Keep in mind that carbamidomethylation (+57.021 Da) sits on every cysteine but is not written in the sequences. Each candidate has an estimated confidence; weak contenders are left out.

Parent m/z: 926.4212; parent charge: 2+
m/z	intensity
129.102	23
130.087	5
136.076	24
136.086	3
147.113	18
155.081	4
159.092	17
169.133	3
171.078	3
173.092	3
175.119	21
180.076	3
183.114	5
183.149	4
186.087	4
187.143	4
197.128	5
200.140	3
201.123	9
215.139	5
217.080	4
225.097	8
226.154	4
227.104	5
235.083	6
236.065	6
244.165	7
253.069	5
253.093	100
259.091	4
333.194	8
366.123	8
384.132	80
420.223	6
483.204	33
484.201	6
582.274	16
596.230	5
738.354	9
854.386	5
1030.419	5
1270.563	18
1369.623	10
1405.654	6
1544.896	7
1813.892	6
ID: DHMVVSSELDFGN[Deamidated]SWK
Posterior probability: 0.60
Next best: DHMVVSSELDFGNSWK selected as M+1 (0.30)
Either deamidation, or the instrument picked a heavier isotope.
Species: Homo sapiens
Annotated peaks, assuming the first: 147.113 y1 | 333.194 y2 | 420.223 y3 | 1270.563 y11 | 1369.623 y12 | 253.093 b2 | 384.132 b3 | 483.204 b4 | 582.274 b5 | 129.102 y1-H2O | 130.087 y1-NH3 | 235.083 b2-H2O | 366.123 b3-H2O | 225.097 a2 | 217.080 SE internal | 159.092 Imm-W

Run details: Sampled organism(s): Homo sapiens. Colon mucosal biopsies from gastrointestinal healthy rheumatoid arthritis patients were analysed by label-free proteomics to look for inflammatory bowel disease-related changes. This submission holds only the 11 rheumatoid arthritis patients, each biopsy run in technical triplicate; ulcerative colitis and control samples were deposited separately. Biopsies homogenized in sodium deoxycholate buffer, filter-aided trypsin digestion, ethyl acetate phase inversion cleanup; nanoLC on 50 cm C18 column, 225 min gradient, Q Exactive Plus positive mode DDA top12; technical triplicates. The peptides result from digestion with trypsin. Which fragmentation method? HCD.